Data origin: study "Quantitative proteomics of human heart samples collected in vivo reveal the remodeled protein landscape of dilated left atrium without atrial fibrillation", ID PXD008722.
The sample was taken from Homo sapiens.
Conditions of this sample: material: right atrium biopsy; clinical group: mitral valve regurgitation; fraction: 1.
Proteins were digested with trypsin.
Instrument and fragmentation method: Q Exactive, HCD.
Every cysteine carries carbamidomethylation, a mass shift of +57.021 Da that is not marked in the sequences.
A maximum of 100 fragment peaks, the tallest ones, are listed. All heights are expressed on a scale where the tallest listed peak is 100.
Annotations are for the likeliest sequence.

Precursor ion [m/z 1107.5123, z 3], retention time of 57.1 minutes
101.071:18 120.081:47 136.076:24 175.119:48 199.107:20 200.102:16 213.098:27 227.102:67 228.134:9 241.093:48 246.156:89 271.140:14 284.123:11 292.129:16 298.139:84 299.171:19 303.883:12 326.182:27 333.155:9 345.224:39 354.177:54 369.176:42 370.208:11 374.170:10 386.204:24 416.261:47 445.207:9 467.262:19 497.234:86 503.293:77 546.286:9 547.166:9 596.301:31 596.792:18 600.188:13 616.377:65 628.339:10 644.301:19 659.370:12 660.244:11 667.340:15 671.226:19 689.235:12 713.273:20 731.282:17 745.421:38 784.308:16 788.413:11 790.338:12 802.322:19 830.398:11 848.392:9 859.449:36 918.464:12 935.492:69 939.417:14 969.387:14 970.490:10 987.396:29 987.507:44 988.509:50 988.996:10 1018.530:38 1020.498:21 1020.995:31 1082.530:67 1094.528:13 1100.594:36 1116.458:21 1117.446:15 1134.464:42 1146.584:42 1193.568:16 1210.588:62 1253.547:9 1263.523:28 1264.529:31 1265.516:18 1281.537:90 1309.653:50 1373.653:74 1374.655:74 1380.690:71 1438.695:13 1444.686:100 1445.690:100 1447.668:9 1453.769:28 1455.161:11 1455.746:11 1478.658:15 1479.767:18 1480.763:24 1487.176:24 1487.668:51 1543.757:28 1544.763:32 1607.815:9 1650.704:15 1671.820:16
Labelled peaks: immonium Q at 101.071, immonium F at 120.081, immonium Y at 136.076, y(1) at 175.119, int PE-CO at 199.107, int AQ at 200.102, int PE at 227.102, int QV at 228.134, y(2) at 246.156, int AAQ at 271.140, int YQ at 292.129, int PEA at 298.139, int AQV at 299.171, int GQF at 333.155, y(3) at 345.224, int PEAA at 369.176, int AAQV at 370.208, int FPE at 374.170, y(4) at 416.261, int FPEA at 445.207, int PEAAQ at 497.234, y(5) at 503.293, int PEAAQV at 596.301, y(10)-H2O^2 at 596.792, y(6) at 616.377, b(7) at 660.244, b(8)-H2O at 713.273, b(8) at 731.282, y(7) at 745.421, b(9)-H2O at 784.308, b(9) at 802.322, y(8)-NH3 at 918.464, y(8) at 935.492, b(11)-H2O at 969.387, b(11) at 987.396, y(9)-CH4SO at 1018.530, y(18)^2 at 1020.498, y(18)^2 iso1 at 1020.995, y(9) at 1082.530, b(12)-H2O at 1116.458, b(12)-NH3 at 1117.446, b(12) at 1134.464, y(10)-CH4SO at 1146.584, y(10)-NH3 at 1193.568, y(10) at 1210.588, a(13) at 1253.547, b(13)-H2O at 1263.523, b(13)-H2O iso1 at 1264.529, b(13) at 1281.537, y(11)-CH4SO at 1309.653, y(11) at 1373.653, y(11) iso1 at 1374.655, y(12)-CH4SO at 1380.690, y(12) at 1444.686, y(12) iso1 at 1445.690, y(13)-CH4SO at 1479.767, y(13)-CH4SO iso1 at 1480.763, y(13) at 1543.757, y(13) iso1 at 1544.763, y(14)-CH4SO at 1607.815, y(14) at 1671.820
Top hit: LSGGDDDAAGQFFPEAAQVAYQM[Oxidation]W[Trp->Kynurenin]ELSAVAR 0.90
Calculated mass: 3319.5092 Da; Mass error: +1.8 ppm; Intensity explained: 74%; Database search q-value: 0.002; Organism: Homo sapiens; Neutral mass: 3319.515 Da; Stretches of unproven order: L1-D7, G10-Q11, P14-A17